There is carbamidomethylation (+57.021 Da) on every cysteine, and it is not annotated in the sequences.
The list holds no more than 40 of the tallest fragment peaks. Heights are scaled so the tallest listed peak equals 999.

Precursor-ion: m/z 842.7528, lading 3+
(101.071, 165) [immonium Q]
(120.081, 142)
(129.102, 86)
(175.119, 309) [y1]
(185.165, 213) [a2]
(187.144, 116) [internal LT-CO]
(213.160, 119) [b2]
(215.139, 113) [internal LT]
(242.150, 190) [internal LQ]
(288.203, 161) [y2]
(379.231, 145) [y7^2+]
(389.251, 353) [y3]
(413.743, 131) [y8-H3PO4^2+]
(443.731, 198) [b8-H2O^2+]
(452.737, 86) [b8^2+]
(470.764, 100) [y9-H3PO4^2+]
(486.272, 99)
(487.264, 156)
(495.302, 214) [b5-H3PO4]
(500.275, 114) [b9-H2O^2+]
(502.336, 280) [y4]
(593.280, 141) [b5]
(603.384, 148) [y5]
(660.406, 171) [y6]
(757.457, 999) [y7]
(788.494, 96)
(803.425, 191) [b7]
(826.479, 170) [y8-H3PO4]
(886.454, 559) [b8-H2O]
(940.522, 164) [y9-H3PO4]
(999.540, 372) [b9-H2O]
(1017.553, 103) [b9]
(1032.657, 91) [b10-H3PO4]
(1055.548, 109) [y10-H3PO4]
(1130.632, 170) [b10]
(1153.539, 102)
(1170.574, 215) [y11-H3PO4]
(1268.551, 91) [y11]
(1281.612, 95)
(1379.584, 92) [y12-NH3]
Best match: VLGRS(+79.97)PLTILQDDNS(+79.97)PGTLTLR
Match confidence: 99%
Other candidates: none
Mods: phosphorylation on S5 and phosphorylation on S15; Monoisotopic mass: 2525.2292 Da; Error: +2.9 ppm; Share of listed intensity explained: 90%; Bonds covered: 14 of 21; From protein: Cell division cycle-associated protein 3 (CDCA3, Q99618); Measured neutral mass: 2525.237 Da; Stretches of unproven order: V1-L2, G3-S5, P6-L7, D12-S15

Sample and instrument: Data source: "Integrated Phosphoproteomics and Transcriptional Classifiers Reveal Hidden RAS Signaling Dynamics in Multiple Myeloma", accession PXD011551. The sample analysed here came from Homo sapiens. Sample conditions: health: multiple myeloma; strain: MM.1S; extract: phosphopeptide enrichment (Fe3+-IMAC). The digest was prepared with trypsin. Spectra were recorded on Q Exactive Plus using HCD fragmentation.